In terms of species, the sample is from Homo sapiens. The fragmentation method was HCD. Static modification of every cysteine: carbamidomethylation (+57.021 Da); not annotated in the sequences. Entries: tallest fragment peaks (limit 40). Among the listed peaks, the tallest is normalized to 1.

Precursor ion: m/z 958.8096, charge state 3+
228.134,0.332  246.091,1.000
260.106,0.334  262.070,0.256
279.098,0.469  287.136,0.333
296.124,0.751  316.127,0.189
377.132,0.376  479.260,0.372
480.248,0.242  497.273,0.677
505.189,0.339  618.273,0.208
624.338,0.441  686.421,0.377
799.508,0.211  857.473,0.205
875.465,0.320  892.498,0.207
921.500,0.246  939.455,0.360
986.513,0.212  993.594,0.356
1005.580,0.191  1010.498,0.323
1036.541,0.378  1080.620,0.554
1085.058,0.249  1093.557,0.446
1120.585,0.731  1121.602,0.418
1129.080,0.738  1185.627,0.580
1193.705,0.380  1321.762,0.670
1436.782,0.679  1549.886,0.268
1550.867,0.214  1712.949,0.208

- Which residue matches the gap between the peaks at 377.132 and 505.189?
  The peaks are 128.057 apart, matching glutamine (Q) with residue mass 128.059.

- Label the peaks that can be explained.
  686.42  y6
799.51  y7 +L
993.59  y9 +GH
1080.62  y10 +S
1193.71  y11 +L
1321.76  y13 +GA
1436.78  y14 +D
1549.89  y15 +I
1712.95  y16 +Y
921.50  y17 2+ +E
1036.54  y19 2+ +TE
1093.56  y20 2+ +N
1129.08  y21 2+ +A
1185.63  y22 2+ +L
246.09  b2 +MN
377.13  b3 +M
505.19  b4 +Q
618.27  b5 +L
1085.06  y20-NH3 2+
1120.59  y21-NH3 2+
260.11  int. MQ
287.14  int. ANT

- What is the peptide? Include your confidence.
  MNMQLANTEEYIDGALSGHLGEVLIR
Conf.: 0.99